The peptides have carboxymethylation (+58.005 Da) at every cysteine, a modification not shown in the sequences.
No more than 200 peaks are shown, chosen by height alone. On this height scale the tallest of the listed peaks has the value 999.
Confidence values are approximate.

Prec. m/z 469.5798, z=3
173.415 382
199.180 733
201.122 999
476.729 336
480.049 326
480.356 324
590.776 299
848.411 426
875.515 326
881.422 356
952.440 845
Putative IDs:
- LLDIACWIHHK - good, 90%
Modifications: only the fixed ones; Theoretical neutral mass: 1405.7176 Da; Protein: Cathepsin D (CTSD, P07339)
Fragment annotation: 952.440 is y7, 199.180 is a2, 881.422 is y6, 476.729 is y7++, 590.776 is y9++

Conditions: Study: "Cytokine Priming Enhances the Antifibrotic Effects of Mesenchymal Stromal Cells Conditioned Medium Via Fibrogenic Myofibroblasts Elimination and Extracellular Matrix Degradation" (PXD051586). The biological source of the sample is Homo sapiens. Recorded for this sample: strain: adipose-derived mesenchymal stromal cells; material: conditioned medium; treatment: none (resting); extract: proteins retained on 3 kDa filter. Digest: trypsin. The instrument in this experiment was Orbitrap Fusion.